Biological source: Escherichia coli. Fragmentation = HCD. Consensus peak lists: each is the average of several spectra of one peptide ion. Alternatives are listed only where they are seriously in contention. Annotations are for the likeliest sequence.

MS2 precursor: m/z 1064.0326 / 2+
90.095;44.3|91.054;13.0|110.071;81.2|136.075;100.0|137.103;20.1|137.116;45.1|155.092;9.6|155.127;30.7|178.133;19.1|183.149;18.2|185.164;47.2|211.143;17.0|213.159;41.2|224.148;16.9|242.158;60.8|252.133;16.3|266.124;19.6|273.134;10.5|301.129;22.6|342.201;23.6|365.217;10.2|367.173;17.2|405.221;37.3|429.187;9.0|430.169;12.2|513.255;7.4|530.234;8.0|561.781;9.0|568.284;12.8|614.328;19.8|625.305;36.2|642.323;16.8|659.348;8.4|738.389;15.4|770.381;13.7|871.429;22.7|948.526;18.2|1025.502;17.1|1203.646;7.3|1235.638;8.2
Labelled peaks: 213.159 = b2 +LV, 342.201 = b3 +E, 642.323 = b5 +YH, 770.381 = b6 +Q, 185.164 = a2, 614.328 = a5, 429.187 = internal YHQ, 430.169 = internal EYH, 110.071 = immonium H, 136.075 = immonium Y
Top candidate: LVEYHQM[+57.0215]T[+57.0215]APLIGYYSK (confidence 90%)
Calculated mass: 2126.0507 Da
Matched intensity: 38%
Bonds covered: 4 of 16
Protein: Adenylate kinase (adk, P69441)
Protein positions: 168-184